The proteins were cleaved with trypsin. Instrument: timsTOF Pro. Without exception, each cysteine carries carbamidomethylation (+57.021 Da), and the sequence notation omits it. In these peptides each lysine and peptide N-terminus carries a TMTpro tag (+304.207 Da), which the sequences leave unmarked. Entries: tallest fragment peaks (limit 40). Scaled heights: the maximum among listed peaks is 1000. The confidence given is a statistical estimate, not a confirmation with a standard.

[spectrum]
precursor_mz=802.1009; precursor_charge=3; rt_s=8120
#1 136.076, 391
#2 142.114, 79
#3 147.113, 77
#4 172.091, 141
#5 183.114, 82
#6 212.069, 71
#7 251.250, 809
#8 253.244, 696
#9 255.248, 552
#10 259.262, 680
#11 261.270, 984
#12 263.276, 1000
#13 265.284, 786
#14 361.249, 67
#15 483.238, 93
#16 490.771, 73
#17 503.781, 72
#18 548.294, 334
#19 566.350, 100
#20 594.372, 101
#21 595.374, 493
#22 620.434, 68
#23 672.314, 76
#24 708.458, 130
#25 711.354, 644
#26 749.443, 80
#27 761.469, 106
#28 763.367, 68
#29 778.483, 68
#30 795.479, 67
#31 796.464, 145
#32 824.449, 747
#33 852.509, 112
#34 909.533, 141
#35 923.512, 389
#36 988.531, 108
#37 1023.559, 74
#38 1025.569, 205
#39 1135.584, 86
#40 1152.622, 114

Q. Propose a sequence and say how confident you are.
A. GADYLVTEVENGGSLGSK
Chance of being right: 99%

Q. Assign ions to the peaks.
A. immonium Y at 136.076; y8-NH3++ at 503.781; b3 at 548.294; y3 at 595.374; y4 at 708.458; b4 at 711.354; y5 at 795.479; b5 at 824.449; y6 at 852.509; y7 at 909.533; b6 at 923.512; y8 at 1023.559; b8-H2O at 1135.584; y9 at 1152.622